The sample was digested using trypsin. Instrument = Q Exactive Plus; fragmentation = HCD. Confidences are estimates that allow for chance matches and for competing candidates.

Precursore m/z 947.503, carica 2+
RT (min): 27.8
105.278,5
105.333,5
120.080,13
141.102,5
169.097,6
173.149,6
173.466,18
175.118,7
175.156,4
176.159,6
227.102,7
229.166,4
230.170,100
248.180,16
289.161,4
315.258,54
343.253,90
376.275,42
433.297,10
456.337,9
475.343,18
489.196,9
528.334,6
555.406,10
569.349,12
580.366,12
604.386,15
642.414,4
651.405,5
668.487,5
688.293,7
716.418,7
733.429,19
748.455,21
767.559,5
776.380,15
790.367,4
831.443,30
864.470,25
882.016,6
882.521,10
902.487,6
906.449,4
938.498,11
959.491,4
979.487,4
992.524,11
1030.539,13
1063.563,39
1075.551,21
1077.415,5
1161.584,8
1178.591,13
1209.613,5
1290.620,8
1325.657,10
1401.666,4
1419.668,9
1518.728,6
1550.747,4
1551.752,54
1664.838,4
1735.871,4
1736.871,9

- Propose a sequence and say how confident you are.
  [TMT6plex]-LPEFDAQMEEVK[TMT6plex] (99%)

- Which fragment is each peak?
    120.080 Imm-F
  227.102 internal PE
  230.170 whole tag
  315.258 a1
  343.253 b1
  376.275 y1
  475.343 y2
  489.196 internal PEFD
  569.349 b3
  604.386 y3
  688.293 internal PEFDAQ
  716.418 b4
  733.429 y4
  776.380 y11++
  831.443 b5
  864.470 y5
  902.487 b6
  938.498 precursor-H2O++
  992.524 y6
  1030.539 b7
  1063.563 y7
  1161.584 b8
  1178.591 y8
  1290.620 b9
  1325.657 y9
  1419.668 b10
  1518.728 b11
  1551.752 y11

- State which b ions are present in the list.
  b1, b3, b4, b5, b6, b7, b8, b9, b10 and b11.